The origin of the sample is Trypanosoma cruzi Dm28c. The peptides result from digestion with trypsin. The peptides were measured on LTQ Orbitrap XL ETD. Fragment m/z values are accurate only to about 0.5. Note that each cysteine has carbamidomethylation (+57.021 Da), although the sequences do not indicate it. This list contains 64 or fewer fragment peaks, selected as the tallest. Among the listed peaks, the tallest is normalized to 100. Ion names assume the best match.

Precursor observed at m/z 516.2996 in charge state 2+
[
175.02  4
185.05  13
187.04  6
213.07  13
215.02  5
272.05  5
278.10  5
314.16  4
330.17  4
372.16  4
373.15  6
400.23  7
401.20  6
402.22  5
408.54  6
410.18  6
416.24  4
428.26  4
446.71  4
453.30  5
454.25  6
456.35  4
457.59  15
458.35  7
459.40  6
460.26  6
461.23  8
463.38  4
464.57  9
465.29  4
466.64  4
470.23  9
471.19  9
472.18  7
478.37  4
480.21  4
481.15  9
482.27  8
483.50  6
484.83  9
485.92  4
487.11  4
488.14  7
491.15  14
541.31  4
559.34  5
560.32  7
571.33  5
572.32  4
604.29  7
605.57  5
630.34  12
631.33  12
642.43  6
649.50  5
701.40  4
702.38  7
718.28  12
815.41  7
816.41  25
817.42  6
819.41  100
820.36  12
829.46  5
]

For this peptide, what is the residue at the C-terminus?
Lysine, symbol K.

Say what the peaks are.
- 278.10: y(2)
- 491.15: y(4)
- 604.29: y(5)
- 718.28: y(6)
- 819.41: y(7)
- 213.07: b(2)
- 314.16: b(3)
- 428.26: b(4)
- 541.31: b(5)
- 185.05: a(2)
- 400.23: a(4)
- 820.36: y(7) iso1

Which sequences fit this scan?
VITNINVMK (almost certain, 99%)